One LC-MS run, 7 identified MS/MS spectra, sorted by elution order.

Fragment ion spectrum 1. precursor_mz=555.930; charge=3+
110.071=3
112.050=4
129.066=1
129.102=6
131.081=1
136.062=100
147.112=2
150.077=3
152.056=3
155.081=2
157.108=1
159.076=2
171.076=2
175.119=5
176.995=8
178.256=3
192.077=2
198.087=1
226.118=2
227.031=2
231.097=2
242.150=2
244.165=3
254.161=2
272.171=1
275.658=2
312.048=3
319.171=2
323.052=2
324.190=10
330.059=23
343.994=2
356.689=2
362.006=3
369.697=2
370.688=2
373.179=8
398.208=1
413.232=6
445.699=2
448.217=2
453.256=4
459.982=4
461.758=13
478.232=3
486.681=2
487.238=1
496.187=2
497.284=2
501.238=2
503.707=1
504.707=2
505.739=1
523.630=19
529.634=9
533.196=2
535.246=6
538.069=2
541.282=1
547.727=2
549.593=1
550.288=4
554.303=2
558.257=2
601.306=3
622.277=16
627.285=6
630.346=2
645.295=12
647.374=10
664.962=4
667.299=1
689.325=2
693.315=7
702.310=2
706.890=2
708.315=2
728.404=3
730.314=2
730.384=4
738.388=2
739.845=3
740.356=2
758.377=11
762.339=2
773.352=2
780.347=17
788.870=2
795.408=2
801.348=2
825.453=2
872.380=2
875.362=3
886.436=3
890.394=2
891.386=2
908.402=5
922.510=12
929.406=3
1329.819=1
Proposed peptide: GRTADGSLQSASSEGSR [secure]
Modified residues: none
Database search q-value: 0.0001
Observed mass: 1664.768 Da
Order not shown by the fragments: G1-D5, G15-S16
Ion assignments: 157.108 [y1-H2O], 175.119 [y1], 319.171 [y3], 370.688 [b8-H2O 2+], 445.699 [y9-H2O 2+], 448.217 [y4], 478.232 [b10-H2O 2+], 487.238 [b10 2+], 501.238 [b5], 535.246 [y5], 558.257 [b6], 622.277 [y6], 627.285 [b7-H2O], 645.295 [b7], 667.299 [y14-H2O 2+], 693.315 [y7], 730.384 [a8], 758.377 [b8], 762.339 [y8-H2O], 780.347 [y8], 886.436 [b9], 890.394 [y9-H2O], 891.386 [y9-NH3], 908.402 [y9]

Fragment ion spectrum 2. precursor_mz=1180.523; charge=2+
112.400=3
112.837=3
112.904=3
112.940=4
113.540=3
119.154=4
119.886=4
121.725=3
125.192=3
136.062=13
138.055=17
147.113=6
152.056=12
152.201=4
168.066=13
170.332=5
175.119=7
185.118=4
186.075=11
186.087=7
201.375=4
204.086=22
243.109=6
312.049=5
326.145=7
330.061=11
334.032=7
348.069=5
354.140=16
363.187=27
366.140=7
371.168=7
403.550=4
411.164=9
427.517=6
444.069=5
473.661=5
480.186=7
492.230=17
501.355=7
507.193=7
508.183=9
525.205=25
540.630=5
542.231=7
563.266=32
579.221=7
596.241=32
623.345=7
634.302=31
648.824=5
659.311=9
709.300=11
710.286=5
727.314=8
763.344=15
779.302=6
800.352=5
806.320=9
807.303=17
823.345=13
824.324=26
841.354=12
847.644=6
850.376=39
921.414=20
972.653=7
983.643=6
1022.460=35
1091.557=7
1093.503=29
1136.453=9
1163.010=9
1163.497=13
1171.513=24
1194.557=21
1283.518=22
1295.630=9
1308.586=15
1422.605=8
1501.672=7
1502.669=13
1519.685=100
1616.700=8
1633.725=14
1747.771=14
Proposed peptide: QGGQGNANNPNNTATASEAAESEK [secure]
Modified residues: none
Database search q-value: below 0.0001
Observed mass: 2359.031 Da
Order not shown by the fragments: Q1-G2, G5-N6, P10-N11, S22-E23
Ion assignments: 147.113 [y1], 186.087 [b2], 243.109 [b3], 326.145 [internal NNP], 354.140 [b4-NH3], 363.187 [y3], 371.168 [b4], 411.164 [b5-NH3], 492.230 [y4], 525.205 [b6-NH3], 542.231 [b6], 563.266 [y5], 596.241 [b7-NH3], 634.302 [y6], 709.300 [b8-H2O], 710.286 [b8-NH3], 727.314 [b8], 763.344 [y7], 823.345 [b9-H2O], 824.324 [b9-NH3], 841.354 [b9], 850.376 [y8], 921.414 [y9], 1022.460 [y10], 1093.503 [y11], 1171.513 [precursor-H2O 2+], 1194.557 [y12], 1308.586 [y13], 1422.605 [b15-NH3], 1501.672 [y15-H2O], 1502.669 [y15-NH3], 1519.685 [y15], 1616.700 [y16-NH3], 1633.725 [y16], 1747.771 [y17]

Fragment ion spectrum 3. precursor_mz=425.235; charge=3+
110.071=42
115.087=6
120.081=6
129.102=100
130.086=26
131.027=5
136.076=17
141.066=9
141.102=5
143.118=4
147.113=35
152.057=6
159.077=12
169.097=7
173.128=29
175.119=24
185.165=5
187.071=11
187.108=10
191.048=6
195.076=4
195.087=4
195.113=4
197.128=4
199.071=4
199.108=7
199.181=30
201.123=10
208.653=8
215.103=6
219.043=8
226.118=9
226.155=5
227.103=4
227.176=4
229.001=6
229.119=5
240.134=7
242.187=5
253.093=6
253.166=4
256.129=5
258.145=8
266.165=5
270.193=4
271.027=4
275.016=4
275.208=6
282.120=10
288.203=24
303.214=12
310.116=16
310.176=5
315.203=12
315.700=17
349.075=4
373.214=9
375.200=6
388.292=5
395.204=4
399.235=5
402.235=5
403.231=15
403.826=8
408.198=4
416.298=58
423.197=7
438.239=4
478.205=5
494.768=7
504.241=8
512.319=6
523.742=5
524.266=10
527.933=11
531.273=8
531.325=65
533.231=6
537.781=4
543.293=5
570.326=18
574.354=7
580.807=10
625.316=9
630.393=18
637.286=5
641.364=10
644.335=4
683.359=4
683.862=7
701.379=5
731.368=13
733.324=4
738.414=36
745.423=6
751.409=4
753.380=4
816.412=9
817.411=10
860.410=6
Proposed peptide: LLDGHPAPASPAK [secure]
Modified residues: none
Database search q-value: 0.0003
Observed mass: 1272.683 Da
Order not shown by the fragments: D3-G4, P8-A9, P11-A12
Ion assignments: 110.071 [Imm-H], 129.102 [y1-H2O], 130.086 [y1-NH3], 147.113 [y1], 199.181 [a2], 201.123 [y2-NH3], 227.176 [b2], 240.134 [internal APA], 256.129 [internal PAS], 310.116 [internal DGH], 315.203 [y3], 402.235 [y4], 423.197 [internal LDGH], 438.239 [y9 2+], 524.266 [y11 2+], 570.326 [y6], 580.807 [y12 2+], 641.364 [y7], 738.414 [y8]

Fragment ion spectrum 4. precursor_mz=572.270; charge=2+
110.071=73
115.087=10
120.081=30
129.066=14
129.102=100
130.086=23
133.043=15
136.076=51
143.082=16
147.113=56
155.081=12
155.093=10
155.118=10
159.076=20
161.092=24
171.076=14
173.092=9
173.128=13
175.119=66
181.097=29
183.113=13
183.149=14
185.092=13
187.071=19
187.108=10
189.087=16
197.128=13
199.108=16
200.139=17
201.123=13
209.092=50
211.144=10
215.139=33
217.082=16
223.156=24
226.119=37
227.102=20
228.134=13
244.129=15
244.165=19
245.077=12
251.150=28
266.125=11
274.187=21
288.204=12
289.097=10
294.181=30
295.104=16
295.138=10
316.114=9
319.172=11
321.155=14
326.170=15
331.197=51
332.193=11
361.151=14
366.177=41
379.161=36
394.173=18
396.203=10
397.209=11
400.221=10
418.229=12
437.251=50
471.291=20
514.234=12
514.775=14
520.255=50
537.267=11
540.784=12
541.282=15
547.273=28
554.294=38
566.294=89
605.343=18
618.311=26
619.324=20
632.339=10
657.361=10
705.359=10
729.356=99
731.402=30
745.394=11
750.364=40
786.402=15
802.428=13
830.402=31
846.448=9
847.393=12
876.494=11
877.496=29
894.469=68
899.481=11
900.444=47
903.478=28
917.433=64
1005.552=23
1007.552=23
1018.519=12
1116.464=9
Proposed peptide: EPSTYEYVR [secure]
Modified residues: none
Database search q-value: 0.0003
Observed mass: 1142.525 Da
Order not shown by the fragments: E1-P2
Ion assignments: 136.076 [Imm-Y], 175.119 [y1], 199.108 [a2], 209.092 [b2-H2O], 227.102 [b2], 274.187 [y2], 437.251 [y3], 566.294 [y4], 729.356 [y5], 830.402 [y6], 917.433 [y7]

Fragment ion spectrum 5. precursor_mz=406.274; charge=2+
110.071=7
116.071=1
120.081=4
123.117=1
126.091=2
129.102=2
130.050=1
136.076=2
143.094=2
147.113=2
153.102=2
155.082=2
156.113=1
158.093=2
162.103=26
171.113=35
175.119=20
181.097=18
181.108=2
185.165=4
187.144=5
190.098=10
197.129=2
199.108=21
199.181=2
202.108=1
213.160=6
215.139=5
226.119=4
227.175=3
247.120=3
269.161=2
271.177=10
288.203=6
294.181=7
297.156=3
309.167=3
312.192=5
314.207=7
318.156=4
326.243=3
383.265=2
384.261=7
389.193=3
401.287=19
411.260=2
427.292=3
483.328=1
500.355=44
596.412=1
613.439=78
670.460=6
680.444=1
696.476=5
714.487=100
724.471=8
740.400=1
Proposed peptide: PTLVILR [probable]
Modified residues: none
Observed mass: 810.533 Da
Order not shown by the fragments: none
Ion assignments: 158.093 [y1-NH3], 171.113 [a2], 175.119 [y1], 181.097 [b2-H2O], 185.165 [internal LV-CO], 187.144 [internal TL-CO], 197.129 [internal TL-H2O], 199.108 [b2], 199.181 [internal IL-CO], 213.160 [internal LV], 215.139 [internal TL], 227.175 [internal IL], 271.177 [y2-NH3], 288.203 [y2], 294.181 [b3-H2O], 312.192 [b3], 314.207 [internal TLV], 326.243 [internal LVI], 383.265 [a4], 384.261 [y3-NH3], 401.287 [y3], 411.260 [b4], 427.292 [internal TLVI], 483.328 [y4-NH3], 500.355 [y4], 596.412 [y5-NH3], 613.439 [y5], 696.476 [y6-H2O], 714.487 [y6]

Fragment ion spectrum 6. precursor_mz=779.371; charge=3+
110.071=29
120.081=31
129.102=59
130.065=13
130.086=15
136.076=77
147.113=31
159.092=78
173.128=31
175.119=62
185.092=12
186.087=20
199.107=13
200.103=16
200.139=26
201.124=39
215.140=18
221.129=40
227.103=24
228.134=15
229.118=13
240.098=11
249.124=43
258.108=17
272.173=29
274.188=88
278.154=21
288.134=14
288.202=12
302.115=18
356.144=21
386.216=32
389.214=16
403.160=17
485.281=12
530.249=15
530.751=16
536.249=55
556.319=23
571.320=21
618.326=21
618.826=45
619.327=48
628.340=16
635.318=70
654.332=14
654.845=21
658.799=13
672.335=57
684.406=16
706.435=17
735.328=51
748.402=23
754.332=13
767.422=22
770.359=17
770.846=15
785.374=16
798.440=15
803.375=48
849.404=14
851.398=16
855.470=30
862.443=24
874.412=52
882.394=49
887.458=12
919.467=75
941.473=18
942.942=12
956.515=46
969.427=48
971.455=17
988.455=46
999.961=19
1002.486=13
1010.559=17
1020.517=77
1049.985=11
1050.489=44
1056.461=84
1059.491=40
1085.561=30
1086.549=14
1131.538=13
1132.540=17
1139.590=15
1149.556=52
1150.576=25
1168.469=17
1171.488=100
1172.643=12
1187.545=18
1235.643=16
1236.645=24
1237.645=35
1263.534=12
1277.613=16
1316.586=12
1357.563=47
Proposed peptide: KWEEVMANAQETGNLVM[+15.9949]DVR [secure]
Modified residues: oxidation on M17
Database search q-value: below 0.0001
Observed mass: 2335.091 Da
Order not shown by the fragments: K1-V5
Ion assignments: 159.092 [Imm-W], 175.119 [y1], 274.188 [y2], 389.214 [y3], 530.249 [b9 2+], 530.751 [b9 2+ M+1], 536.249 [y4], 571.320 [y5-CH4SO], 635.318 [y5], 658.799 [b11 2+], 672.335 [b5], 684.406 [y6-CH4SO], 748.402 [y6], 803.375 [b6], 851.398 [b15 2+], 855.470 [y8-CH4SO], 862.443 [y7], 874.412 [b7], 919.467 [y8], 956.515 [y9-CH4SO], 988.455 [b8], 1020.517 [y9], 1059.491 [b9], 1085.561 [y10-CH4SO], 1131.538 [y10-H2O], 1132.540 [y10-NH3], 1149.556 [y10], 1187.545 [b10], 1277.613 [y11], 1316.586 [b11]

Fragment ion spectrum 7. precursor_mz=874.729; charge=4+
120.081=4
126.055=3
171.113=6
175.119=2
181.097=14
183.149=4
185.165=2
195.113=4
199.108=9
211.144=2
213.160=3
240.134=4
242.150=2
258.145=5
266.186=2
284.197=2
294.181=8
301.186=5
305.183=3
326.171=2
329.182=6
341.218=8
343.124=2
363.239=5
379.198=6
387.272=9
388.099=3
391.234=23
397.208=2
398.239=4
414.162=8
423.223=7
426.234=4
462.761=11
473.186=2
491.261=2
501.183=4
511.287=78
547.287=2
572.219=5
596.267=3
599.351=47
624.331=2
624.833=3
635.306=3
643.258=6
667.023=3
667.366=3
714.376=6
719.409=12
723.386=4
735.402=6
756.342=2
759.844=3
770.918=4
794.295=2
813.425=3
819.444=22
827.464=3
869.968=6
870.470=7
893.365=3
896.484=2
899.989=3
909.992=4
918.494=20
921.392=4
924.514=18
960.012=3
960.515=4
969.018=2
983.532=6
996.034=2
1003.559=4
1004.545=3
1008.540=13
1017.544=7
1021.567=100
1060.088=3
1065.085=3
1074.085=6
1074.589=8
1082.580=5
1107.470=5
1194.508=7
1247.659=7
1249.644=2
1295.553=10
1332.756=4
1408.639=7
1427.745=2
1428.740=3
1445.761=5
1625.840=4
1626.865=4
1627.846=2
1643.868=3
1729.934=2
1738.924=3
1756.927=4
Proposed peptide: LSGAPPPVPPASVRPC[+57.0215]LTPAPTPTIPPIDPDVLR [probable]
Modified residues: carbamidomethylation on C16
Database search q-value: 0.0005
Observed mass: 3494.887 Da
Order not shown by the fragments: L1-G3, P6-V8, P9-A20, P21-T22, P23-I25, P30-D31, V32-L33
Ion assignments: 171.113 [internal TP-CO], 175.119 [y1], 181.097 [internal TP-H2O], 183.149 [internal IP-CO], 185.165 [internal VL-CO], 195.113 [internal PP], 199.108 [internal TP], 211.144 [internal IP], 213.160 [internal VL], 240.134 [b3-H2O], 258.145 [b3], 294.181 [internal PPV], 301.186 [a4], 326.171 [internal PID], 329.182 [b4], 387.272 [y3], 391.234 [internal PPPV], 397.208 [internal PTPT], 398.239 [a5], 423.223 [internal PPID], 426.234 [b5], 462.761 [y8 2+], 511.287 [y9 2+], 599.351 [y5], 635.306 [internal PPIDPD], 714.376 [y6], 719.409 [b8], 827.464 [y7], 870.470 [precursor-NH3 4+], 924.514 [y8], 983.532 [b20 2+], 1003.559 [y9-H2O], 1004.545 [y9-NH3], 1021.567 [y9], 1082.580 [b22 2+], 1332.756 [y12]

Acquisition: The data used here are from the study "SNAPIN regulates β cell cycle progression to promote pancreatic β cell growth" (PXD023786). Sample organism: Mus musculus. Recorded for this sample: strain: Min6; material: pancreatic beta cell line cells; treatment: anti-Flag pull-down; extract: Flag immunoprecipitation eluate. The protease here was trypsin. Which instrument and fragmentation? Orbitrap Fusion Lumos and HCD.